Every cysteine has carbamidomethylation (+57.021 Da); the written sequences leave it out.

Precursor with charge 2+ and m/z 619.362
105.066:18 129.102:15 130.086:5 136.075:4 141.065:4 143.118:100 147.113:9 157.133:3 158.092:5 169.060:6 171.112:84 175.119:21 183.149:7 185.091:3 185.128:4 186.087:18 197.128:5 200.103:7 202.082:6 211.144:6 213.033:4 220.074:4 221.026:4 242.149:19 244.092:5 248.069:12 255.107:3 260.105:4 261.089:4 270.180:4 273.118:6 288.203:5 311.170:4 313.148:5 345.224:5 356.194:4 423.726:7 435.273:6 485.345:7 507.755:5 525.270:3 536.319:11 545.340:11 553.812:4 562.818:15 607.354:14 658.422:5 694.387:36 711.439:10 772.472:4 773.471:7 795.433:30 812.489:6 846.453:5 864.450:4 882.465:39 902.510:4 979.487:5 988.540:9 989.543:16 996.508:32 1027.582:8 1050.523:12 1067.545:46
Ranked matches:
- LPSQTPEPLKK | 80%
- none of these | 20%
Observed mass: 1236.709 Da
Peak assignments:
105.066 18 unknown
129.102 15 y1-H2O
130.086 5 y1-NH3
136.075 4 unknown
141.065 4 unknown
143.118 100 unknown
147.113 9 y1
157.133 3 unknown
158.092 5 unknown
169.060 6 unknown
171.112 84 unknown
175.119 21 unknown
183.149 7 a2
185.091 3 unknown
185.128 4 unknown
186.087 18 unknown
197.128 5 unknown
200.103 7 unknown
202.082 6 unknown
211.144 6 b2
213.033 4 unknown
220.074 4 unknown
221.026 4 unknown
242.149 19 unknown
244.092 5 unknown
248.069 12 unknown
255.107 3 unknown
260.105 4 unknown
261.089 4 unknown
270.180 4 a3
273.118 6 unknown
288.203 5 unknown
311.170 4 unknown
313.148 5 unknown
345.224 5 unknown
356.194 4 unknown
423.726 7 unknown
435.273 6 unknown
485.345 7 y4
507.755 5 unknown
525.270 3 unknown
536.319 11 unknown
545.340 11 unknown
553.812 4 y10-H2O++
562.818 15 y10++
607.354 14 unknown
658.422 5 unknown
694.387 36 unknown
711.439 10 y6
772.472 4 unknown
773.471 7 unknown
795.433 30 unknown
812.489 6 y7
846.453 5 unknown
864.450 4 unknown
882.465 39 unknown
902.510 4 unknown
979.487 5 unknown
988.540 9 unknown
989.543 16 unknown
996.508 32 unknown
1027.582 8 y9
1050.523 12 unknown
1067.545 46 unknown

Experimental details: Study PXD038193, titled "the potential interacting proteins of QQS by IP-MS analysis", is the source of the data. Species of origin: Arabidopsis thaliana. Sample conditions: material: anthers; time: flower stage 12-15; genotype: QQS overexpression (35S:QQS-GFP); extract: anti-GFP immunoprecipitation. Enzyme: trypsin. Tandem mass spectra were obtained on LTQ by means of HCD fragmentation.